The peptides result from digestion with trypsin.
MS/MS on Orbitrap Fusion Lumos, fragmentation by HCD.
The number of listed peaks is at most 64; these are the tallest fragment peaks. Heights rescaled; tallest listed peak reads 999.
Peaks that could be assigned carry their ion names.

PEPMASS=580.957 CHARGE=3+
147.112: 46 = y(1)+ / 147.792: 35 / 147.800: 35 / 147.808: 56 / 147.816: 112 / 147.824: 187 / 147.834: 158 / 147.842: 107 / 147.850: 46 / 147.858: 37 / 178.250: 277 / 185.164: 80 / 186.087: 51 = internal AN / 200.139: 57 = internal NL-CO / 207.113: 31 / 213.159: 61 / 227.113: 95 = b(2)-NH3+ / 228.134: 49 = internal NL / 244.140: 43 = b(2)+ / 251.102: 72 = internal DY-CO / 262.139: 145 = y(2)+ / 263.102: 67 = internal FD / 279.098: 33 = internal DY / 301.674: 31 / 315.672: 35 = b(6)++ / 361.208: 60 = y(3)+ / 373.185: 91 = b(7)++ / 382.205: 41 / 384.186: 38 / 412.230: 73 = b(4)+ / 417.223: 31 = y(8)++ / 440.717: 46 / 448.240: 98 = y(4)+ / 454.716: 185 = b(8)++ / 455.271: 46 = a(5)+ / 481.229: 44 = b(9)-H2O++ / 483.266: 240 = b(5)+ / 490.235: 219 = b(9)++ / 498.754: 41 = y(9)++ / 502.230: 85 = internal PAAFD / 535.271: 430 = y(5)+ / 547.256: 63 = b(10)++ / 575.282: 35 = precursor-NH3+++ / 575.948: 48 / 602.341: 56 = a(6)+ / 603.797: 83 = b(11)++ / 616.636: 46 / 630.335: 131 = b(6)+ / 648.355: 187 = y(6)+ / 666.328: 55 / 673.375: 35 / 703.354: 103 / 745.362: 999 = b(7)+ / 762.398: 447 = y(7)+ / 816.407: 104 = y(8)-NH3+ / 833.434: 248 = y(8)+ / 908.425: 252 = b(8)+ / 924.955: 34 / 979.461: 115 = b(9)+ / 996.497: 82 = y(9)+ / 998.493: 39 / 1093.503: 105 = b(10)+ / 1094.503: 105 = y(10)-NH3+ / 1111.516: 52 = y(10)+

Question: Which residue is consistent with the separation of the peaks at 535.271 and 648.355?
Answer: The distance between the peaks is 113.084, which fits the residue mass of leucine or isoleucine (L/I), 113.084.

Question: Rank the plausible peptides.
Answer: SRPAAFDYANLSSVDK
Estimated confidence: 99%

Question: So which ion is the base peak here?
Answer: What appears at m/z 745.362 is b(7)+, namely the first 7 residues (SRPAAFD), charge 1+.

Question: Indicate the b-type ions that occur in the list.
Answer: b2, b4, b5, b6, b7, b8, b9, b10 and b11.